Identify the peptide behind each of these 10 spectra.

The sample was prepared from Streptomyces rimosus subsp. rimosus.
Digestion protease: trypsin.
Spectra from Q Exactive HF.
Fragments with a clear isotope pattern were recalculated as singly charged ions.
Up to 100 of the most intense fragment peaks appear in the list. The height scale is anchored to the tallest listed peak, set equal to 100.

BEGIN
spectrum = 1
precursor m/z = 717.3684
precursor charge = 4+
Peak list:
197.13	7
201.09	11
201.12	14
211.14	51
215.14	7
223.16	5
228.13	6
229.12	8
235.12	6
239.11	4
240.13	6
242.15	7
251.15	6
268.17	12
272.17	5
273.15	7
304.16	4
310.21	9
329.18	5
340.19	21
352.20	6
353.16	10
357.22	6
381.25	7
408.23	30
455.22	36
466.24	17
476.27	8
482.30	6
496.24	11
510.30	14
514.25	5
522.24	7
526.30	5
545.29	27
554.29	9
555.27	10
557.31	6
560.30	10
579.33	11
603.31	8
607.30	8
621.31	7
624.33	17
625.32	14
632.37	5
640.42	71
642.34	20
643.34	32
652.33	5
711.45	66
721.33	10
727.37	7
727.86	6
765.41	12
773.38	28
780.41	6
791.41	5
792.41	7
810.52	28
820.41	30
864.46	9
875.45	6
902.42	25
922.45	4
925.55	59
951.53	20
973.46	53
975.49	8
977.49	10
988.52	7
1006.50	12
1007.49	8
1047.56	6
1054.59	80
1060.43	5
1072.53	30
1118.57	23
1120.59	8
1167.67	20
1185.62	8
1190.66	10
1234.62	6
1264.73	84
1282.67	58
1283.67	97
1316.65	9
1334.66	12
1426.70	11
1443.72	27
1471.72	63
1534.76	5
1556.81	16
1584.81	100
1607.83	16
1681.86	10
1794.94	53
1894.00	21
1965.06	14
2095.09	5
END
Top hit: KLDFGC[+57.0215]VWINTHIPLVAEMPHGGFK [99%]
Monoisotopic mass: 2865.4458 Da
Fragment ions: y5 2+ 273.15, int(PLV) 310.21, int(INT) 329.18, b3-NH3 340.19, int(THI) 352.20, int(NTH) 353.16, b3 357.22, int(PLVA) 381.25, y4 408.23, int(INTH) 466.24, int(PLVAE) 510.30, y5 545.29, b9 2+ 560.30, y6 642.34, b6 721.33, b12-H2O 2+ 727.37, b12-NH3 2+ 727.86, y7 773.38, a7 792.41, b7 820.41, y8 902.42, y9 973.46, b8 1006.50, b18 2+ 1047.56, y10 1072.53, y11 1185.62, y12 1282.67, b11-H2O 1316.65, b11 1334.66, a12 1443.72, b12 1471.72, a13 1556.81, b13 1584.81, b14 1681.86, b15 1794.94, b16 1894.00, b17 1965.06

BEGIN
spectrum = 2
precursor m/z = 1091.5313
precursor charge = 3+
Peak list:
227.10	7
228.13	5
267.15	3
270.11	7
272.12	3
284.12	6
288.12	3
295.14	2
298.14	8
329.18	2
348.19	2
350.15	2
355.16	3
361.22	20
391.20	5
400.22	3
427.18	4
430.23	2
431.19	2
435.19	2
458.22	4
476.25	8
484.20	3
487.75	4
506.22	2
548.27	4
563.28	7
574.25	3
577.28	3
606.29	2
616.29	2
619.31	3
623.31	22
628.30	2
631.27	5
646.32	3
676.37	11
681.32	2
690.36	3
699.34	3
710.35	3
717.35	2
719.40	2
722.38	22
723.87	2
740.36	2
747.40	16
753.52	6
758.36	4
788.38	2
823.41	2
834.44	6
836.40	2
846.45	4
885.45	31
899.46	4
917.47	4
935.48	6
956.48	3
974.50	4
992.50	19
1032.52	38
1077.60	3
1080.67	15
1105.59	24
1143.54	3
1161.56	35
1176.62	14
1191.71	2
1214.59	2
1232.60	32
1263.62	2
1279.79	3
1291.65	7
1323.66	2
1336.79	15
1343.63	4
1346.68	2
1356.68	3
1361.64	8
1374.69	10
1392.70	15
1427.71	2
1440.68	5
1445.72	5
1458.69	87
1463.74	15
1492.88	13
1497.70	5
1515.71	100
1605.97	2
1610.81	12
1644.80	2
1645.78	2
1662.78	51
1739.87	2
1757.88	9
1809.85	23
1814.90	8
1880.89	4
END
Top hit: KAEAYLASTGIADTAFFGPEAEFYVFDSVR [99%]
Monoisotopic mass: 3271.5714 Da
Fragment ions: int(PE) 227.10, int(FF-CO) 267.15, int(ADT-H2O) 270.11, int(GPE) 284.12, int(ADT) 288.12, int(FF) 295.14, int(PEA) 298.14, b3 329.18, int(AYL) 348.19, int(GPEA) 355.16, y3 361.22, b4 400.22, int(PEAE) 427.18, int(AEAY) 435.19, y4 476.25, b10-H2O 2+ 487.75, b5 563.28, int(PEAEF) 574.25, y5-NH3 606.29, y5 623.31, b6 676.37, y11 2+ 681.32, y6 722.38, b15-NH3 2+ 723.87, b7 747.40, y13 2+ 758.36, b8 834.44, y7 885.45, b9-H2O 917.47, b9 935.48, b19 2+ 956.48, b10-H2O 974.50, b10 992.50, y8 1032.52, a11 1077.60, b11 1105.59, y9-H2O 1143.54, y9 1161.56, b12 1176.62, y10-H2O 1214.59, y10 1232.60, b13 1291.65, y11-H2O 1343.63, y11 1361.64, b14-H2O 1374.69, b14 1392.70, y12-H2O 1440.68, b15-H2O 1445.72, y12 1458.69, b15 1463.74, y13-H2O 1497.70, y13 1515.71, b16 1610.81, y14 1662.78, b17-H2O 1739.87, b17 1757.88, y15 1809.85, b18 1814.90, y16 1880.89

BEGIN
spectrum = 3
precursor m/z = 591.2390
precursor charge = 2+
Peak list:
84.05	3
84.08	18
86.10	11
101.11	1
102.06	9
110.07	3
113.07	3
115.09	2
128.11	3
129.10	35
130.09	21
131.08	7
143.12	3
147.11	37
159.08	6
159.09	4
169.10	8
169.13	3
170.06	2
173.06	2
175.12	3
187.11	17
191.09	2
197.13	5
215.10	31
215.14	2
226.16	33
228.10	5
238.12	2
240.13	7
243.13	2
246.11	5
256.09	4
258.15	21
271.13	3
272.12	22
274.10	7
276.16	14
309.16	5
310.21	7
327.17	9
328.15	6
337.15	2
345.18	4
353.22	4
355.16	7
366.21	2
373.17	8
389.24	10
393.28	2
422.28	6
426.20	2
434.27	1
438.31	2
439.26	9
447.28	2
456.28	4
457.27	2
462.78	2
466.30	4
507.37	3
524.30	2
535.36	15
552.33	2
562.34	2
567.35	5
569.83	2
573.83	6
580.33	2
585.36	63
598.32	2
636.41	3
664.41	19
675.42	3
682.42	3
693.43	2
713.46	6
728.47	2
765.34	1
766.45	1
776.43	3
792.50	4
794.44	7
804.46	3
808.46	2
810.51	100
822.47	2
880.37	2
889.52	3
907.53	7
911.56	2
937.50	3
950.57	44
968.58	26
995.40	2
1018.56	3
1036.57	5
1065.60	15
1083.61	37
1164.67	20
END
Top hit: WDDC[+57.0215]VEMAR [90%]
Monoisotopic mass: 1180.4641 Da
Fragment ions: imm. E-H2O 84.05, imm. E 102.06, imm. W 159.09, y1 175.12, y6 765.34, y7 880.37, y8 995.40

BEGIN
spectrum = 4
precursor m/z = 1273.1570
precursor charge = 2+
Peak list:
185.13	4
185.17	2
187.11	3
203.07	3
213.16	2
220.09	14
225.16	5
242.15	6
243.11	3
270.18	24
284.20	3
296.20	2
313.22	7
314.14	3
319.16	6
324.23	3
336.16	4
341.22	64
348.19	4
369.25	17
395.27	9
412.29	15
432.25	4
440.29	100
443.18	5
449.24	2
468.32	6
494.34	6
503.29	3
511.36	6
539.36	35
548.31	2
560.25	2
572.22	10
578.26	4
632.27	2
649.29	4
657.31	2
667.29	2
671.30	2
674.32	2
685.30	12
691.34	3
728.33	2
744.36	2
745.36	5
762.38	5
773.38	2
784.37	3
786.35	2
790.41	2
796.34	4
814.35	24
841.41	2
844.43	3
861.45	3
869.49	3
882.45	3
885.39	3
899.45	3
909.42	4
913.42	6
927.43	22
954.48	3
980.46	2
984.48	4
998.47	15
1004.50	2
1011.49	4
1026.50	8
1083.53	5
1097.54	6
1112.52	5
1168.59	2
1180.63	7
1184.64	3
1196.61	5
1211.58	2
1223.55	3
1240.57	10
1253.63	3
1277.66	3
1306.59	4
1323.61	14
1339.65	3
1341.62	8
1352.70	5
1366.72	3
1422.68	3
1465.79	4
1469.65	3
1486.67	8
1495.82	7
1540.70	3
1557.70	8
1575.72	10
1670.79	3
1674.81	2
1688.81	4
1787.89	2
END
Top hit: VAVAVVPTDEELEIANQTYALVSN [90%]
Monoisotopic mass: 2544.2959 Da
Fragment ions: y2-NH3 203.07, y2 220.09, int(AVA) 242.15, b3 270.18, int(ALV) 284.20, int(VVP) 296.20, a4 313.22, int(PTD) 314.14, y3 319.16, int(TYA) 336.16, b4 341.22, int(YAL) 348.19, int(VAVV) 369.25, a5 412.29, y4 432.25, b5 440.29, int(PTDE) 443.18, int(TYAL) 449.24, y5 503.29, a6 511.36, b6 539.36, int(PTDEE) 572.22, int(PTDEEL) 685.30, b13 1352.70, b14 1465.79

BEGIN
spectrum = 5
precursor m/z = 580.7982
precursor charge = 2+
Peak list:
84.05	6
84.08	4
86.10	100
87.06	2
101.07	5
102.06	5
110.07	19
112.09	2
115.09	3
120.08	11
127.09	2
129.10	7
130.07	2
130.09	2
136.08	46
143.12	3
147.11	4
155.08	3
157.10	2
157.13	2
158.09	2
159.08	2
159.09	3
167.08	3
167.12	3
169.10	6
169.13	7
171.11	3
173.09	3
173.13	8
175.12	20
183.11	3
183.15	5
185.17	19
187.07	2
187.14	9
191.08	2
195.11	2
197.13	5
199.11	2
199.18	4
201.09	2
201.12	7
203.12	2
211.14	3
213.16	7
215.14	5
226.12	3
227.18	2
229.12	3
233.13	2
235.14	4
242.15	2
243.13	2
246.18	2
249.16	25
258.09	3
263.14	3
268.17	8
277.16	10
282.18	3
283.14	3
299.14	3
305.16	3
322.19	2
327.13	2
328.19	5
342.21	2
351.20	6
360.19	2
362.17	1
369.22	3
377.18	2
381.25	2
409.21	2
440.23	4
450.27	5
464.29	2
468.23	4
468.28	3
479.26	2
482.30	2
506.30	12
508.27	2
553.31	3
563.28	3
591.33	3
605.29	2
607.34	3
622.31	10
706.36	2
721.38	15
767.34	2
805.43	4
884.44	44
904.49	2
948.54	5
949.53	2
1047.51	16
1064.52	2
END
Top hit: IYYVNWFR [99%]
Monoisotopic mass: 1159.5815 Da
Fragment ions: imm. L/I 86.10, imm. N 87.06, imm. R-NH3 112.09, imm. F 120.08, imm. Y 136.08, y1-NH3 158.09, imm. W 159.09, y1 175.12, a2 249.16, b2 277.16, int(YY-CO) 299.14, y2-NH3 305.16, y2 322.19, int(YY) 327.13, int(YVN) 377.18, y3 508.27, y4-NH3 605.29, y4 622.31, y5 721.38, y6 884.44, y7 1047.51

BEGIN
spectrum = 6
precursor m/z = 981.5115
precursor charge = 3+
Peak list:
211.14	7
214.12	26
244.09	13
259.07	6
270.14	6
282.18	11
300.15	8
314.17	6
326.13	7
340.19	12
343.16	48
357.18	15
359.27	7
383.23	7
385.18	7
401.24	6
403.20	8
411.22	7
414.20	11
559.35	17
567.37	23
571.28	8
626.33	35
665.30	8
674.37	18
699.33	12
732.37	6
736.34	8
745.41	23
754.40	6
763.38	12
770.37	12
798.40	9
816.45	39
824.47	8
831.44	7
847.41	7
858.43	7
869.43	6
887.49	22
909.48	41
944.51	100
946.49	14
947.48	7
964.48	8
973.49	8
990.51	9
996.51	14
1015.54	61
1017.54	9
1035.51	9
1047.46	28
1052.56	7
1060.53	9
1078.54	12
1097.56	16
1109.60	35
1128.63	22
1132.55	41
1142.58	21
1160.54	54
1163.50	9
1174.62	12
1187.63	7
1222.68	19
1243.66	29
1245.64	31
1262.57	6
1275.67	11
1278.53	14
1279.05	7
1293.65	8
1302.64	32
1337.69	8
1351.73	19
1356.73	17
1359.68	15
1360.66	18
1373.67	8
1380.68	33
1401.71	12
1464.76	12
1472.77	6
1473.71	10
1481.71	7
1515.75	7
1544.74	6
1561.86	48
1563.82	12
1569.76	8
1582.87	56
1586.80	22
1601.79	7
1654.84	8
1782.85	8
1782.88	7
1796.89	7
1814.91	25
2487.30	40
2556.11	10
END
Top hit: VNELGGPLAAHQDVNAIDLAGAAADAELVK [99%]
Monoisotopic mass: 2941.5145 Da
Fragment ions: b2 214.12, int(PLA) 282.18, int(ELG) 300.15, b3-NH3 326.13, b3 343.16, int(NEL) 357.18, y3 359.27, y5 559.35, y6 674.37, y7 745.41, y8 816.45, y9 887.49, y10 944.51, y11 1015.54, y12 1128.63, b12 1187.63, y13 1243.66, b13 1302.64, y14 1356.73, b14 1401.71, b16-NH3 1569.76, b16 1586.80, b18-H2O 1796.89, b18 1814.91, y26 2487.30

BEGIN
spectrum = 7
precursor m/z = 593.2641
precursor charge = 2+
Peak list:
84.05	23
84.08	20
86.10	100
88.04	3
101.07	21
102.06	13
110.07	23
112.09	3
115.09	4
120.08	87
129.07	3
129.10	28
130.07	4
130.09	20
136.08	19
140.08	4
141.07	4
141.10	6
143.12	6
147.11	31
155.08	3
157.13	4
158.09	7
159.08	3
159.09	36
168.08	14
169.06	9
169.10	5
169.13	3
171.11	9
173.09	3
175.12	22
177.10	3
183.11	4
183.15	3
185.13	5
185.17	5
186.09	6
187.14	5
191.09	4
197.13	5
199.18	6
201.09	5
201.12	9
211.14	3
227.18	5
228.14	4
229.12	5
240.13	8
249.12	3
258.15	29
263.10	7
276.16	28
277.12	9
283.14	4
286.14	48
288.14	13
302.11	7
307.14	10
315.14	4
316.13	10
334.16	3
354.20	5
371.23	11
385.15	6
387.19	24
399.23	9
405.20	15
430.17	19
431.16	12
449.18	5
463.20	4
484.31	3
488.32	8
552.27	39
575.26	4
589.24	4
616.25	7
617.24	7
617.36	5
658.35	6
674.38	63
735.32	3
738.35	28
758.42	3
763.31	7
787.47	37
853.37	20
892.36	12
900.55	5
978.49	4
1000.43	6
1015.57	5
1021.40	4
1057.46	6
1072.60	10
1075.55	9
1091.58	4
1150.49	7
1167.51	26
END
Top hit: QGFDWFEEK [99%]
Monoisotopic mass: 1184.5138 Da
Fragment ions: imm. E-H2O 84.05, imm. K-NH3 84.08, imm. D 88.04, a1 101.07, imm. E 102.06, imm. F 120.08, y1-H2O 129.10, y1-NH3 130.09, y1 147.11, a2 158.09, imm. W 159.09, b2-H2O 168.08, b2-NH3 169.06, b2 186.09, int(FE-CO) 249.12, y2-H2O 258.15, int(FD) 263.10, y2 276.16, int(FE) 277.12, int(DW) 302.11, b3-H2O 315.14, b3-NH3 316.13, int(WF) 334.16, y3-H2O 387.19, y3 405.20, b4-H2O 430.17, b4-NH3 431.16, int(FDW) 449.18, int(WFE) 463.20, y4 552.27, b5-H2O 616.25, b5-NH3 617.24, y5 738.35, y6 853.37, b7-H2O 892.36, b8-H2O 1021.40, y8 1057.46

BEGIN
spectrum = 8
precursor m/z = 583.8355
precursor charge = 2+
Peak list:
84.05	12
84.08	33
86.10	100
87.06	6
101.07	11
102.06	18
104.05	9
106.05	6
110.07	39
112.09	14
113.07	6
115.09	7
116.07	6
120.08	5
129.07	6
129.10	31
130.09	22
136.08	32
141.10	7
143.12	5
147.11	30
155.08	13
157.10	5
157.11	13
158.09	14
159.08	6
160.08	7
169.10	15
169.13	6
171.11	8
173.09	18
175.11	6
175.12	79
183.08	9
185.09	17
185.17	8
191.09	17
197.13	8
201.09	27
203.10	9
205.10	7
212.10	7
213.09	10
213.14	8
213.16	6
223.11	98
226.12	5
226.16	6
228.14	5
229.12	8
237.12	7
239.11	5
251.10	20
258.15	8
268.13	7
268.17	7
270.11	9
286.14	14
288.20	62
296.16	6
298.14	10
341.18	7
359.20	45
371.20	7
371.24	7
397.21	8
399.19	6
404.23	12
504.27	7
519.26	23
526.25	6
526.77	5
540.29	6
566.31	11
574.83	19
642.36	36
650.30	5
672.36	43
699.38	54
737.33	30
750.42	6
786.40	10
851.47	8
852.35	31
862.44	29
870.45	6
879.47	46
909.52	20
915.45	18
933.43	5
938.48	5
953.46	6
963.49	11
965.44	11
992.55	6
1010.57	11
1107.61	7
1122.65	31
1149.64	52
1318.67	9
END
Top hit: RTPQGPIELR [99%]
Monoisotopic mass: 1165.6568 Da
Fragment ions: imm. E-H2O 84.05, imm. L/I 86.10, imm. Q 101.07, imm. E 102.06, imm. R-NH3 112.09, y1-H2O 157.11, y1-NH3 158.09, y1 175.12, int(GPI) 268.17, y2 288.20, int(GPIE) 397.21, b5 540.29, precursor-H2O 2+ 574.83, b7 750.42, a8 851.47, b8-NH3 862.44, b8 879.47, y8 909.52, b9 992.55, y9 1010.57

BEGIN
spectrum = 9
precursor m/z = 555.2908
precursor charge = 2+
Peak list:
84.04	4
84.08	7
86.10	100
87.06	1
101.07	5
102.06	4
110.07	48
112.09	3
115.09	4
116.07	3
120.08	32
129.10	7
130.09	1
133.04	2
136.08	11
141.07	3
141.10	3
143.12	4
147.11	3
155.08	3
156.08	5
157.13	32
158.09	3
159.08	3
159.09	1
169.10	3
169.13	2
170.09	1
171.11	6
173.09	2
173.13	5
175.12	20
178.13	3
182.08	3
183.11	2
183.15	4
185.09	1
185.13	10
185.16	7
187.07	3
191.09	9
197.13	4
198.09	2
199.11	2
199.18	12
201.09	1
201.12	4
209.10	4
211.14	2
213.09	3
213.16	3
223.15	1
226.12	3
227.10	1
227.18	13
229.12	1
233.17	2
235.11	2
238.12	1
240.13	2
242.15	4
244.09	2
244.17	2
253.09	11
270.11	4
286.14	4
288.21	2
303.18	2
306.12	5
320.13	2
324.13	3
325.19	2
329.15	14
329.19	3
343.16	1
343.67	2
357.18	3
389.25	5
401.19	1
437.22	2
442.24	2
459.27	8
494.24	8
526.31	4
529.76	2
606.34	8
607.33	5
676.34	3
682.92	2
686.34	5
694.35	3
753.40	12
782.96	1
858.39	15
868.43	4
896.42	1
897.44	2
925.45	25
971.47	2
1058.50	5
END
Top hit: ALGDFFGVGAR [99%]
Monoisotopic mass: 1108.5665 Da
Fragment ions: imm. L/I 86.10, imm. R-NH3 112.09, imm. F 120.08, int(LG-CO) 143.12, a2 157.13, y1-NH3 158.09, int(LG) 171.11, y1 175.12, b2 185.13, b3 242.15, y3 303.18, a4 329.19, b4 357.18, y5-NH3 442.24, y5 459.27, y6 606.34, y7 753.40, y8 868.43, y9 925.45

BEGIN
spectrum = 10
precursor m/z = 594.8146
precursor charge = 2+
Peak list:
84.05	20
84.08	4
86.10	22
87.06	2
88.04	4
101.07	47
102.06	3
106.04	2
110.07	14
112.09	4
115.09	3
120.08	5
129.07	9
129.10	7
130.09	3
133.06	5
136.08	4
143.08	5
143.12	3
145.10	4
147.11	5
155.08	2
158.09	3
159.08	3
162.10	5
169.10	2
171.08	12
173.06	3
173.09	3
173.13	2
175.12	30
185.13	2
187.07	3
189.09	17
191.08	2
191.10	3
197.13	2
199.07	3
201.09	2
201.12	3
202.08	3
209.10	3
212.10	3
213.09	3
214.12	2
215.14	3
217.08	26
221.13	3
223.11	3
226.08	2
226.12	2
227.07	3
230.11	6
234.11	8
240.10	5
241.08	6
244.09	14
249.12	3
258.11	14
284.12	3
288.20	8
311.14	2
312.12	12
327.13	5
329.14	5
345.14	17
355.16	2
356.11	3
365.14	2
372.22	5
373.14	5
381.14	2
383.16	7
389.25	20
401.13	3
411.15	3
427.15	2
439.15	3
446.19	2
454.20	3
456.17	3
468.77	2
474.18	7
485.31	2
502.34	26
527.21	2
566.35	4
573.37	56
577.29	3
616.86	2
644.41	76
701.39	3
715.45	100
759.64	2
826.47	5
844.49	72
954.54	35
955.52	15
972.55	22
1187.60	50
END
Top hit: TDQEAAALTLR [99%]
Monoisotopic mass: 1187.6146 Da
Fragment ions: imm. E-H2O 84.05, imm. L/I 86.10, imm. D 88.04, imm. Q 101.07, imm. E 102.06, imm. R-NH3 112.09, int(AA-CO) 115.09, int(AA) 143.08, y1-NH3 158.09, int(EA-CO) 173.09, y1 175.12, int(AL) 185.13, a2 189.09, int(LT-H2O) 197.13, b2-H2O 199.07, int(EA) 201.09, int(AAA) 214.12, int(LT) 215.14, b2 217.08, int(QE-CO) 230.11, int(QE-H2O) 240.10, int(DQ) 244.09, int(QE) 258.11, y2 288.20, int(QEA-H2O) 311.14, b3-H2O 327.13, int(QEA) 329.14, b3 345.14, y3-NH3 372.22, int(DQE) 373.14, y3 389.25, a4 446.19, b4-H2O 456.17, b4 474.18, y4-NH3 485.31, y4 502.34, b5-H2O 527.21, y5 573.37, y6 644.41, y7 715.45, y8-H2O 826.47, y8 844.49, y9-H2O 954.54, y9-NH3 955.52, y9 972.55